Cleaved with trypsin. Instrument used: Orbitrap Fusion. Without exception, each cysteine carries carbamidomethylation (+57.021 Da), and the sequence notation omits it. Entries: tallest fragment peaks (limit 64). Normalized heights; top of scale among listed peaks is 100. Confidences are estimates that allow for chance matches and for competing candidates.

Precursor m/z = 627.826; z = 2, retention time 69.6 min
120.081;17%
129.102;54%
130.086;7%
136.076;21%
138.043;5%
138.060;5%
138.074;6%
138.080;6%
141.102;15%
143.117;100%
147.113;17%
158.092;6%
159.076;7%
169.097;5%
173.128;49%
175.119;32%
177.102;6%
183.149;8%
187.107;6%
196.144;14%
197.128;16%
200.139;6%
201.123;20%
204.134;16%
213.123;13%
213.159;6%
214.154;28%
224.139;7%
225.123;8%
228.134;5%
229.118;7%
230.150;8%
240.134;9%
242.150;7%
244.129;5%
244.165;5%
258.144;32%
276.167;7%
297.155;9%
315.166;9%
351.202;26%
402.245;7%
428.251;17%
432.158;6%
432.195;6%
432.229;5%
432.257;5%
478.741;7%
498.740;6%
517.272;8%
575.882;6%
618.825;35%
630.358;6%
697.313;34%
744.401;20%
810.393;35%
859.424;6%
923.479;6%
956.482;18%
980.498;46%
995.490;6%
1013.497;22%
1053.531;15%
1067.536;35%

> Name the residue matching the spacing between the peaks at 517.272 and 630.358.
The observed gap, 113.086, agrees with the residue mass of leucine or isoleucine (L/I), 113.084.

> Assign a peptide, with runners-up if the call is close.
QLGPDNLDNLR - 99%

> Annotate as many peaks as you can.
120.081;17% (n/a)
129.102;54% (n/a)
130.086;7% (n/a)
136.076;21% (n/a)
138.043;5% (n/a)
138.060;5% (n/a)
138.074;6% (n/a)
138.080;6% (n/a)
141.102;15% (n/a)
143.117;100% (n/a)
147.113;17% (n/a)
158.092;6% (y1-NH3)
159.076;7% (n/a)
169.097;5% (n/a)
173.128;49% (n/a)
175.119;32% (y1)
177.102;6% (n/a)
183.149;8% (n/a)
187.107;6% (n/a)
196.144;14% (n/a)
197.128;16% (n/a)
200.139;6% (n/a)
201.123;20% (n/a)
204.134;16% (n/a)
213.123;13% (n/a)
213.159;6% (n/a)
214.154;28% (a2)
224.139;7% (b2-H2O)
225.123;8% (b2-NH3)
228.134;5% (n/a)
229.118;7% (n/a)
230.150;8% (n/a)
240.134;9% (n/a)
242.150;7% (b2)
244.129;5% (n/a)
244.165;5% (n/a)
258.144;32% (n/a)
276.167;7% (n/a)
297.155;9% (n/a)
315.166;9% (n/a)
351.202;26% (n/a)
402.245;7% (y3)
428.251;17% (n/a)
432.158;6% (n/a)
432.195;6% (n/a)
432.229;5% (n/a)
432.257;5% (n/a)
478.741;7% (y8++)
498.740;6% (y9-NH3++)
517.272;8% (y4)
575.882;6% (n/a)
618.825;35% (precursor-H2O++)
630.358;6% (y5)
697.313;34% (n/a)
744.401;20% (y6)
810.393;35% (n/a)
859.424;6% (y7)
923.479;6% (n/a)
956.482;18% (y8)
980.498;46% (n/a)
995.490;6% (y9-H2O)
1013.497;22% (y9)
1053.531;15% (n/a)
1067.536;35% (n/a)

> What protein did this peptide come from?
Nascent polypeptide-associated complex subunit beta (A0A3B6IWT8), residues 112 to 122; the same sequence is also encoded elsewhere (other genes: 6).

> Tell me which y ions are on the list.
y1, y3, y4, y5, y6, y7, y8 and y9.

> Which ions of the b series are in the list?
b2.

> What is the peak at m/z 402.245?
The peak at m/z 402.245 is the ion y3, which here means the last 3 residues (NLR), charge 1+.